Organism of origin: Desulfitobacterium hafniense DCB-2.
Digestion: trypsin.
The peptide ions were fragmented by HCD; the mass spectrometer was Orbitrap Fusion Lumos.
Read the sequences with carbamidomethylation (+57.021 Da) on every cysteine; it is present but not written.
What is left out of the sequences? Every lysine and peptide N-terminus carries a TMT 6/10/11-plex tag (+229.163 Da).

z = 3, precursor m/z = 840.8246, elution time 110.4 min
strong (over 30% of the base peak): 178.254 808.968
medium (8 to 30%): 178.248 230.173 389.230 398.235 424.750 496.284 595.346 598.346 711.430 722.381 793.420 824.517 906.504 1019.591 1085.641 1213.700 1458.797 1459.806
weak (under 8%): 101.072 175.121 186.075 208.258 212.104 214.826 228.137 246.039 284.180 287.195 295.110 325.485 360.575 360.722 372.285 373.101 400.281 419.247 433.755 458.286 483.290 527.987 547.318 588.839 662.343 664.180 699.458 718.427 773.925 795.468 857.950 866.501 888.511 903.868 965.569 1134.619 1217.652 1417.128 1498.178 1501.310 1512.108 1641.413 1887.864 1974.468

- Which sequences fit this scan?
  LDHISAVQTIQGESINILALR (0.99)

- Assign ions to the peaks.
  y(1) at 175.121, y(6) at 699.458, y(10) at 1085.641, y(11) at 1213.700, b(2) at 458.286, b(3) at 595.346, b(5) at 795.468, b(5) 2+ at 398.235, b(6) at 866.501, b(6) 2+ at 433.755, b(7) at 965.569, b(7) 2+ at 483.290, b(8) 2+ at 547.318, y(11)-H2O 2+ at 598.346, b(5)-H2O 2+ at 389.230, b(6)-H2O 2+ at 424.750, b(9)-H2O 2+ at 588.839, Q immonium at 101.072, whole tag at 230.173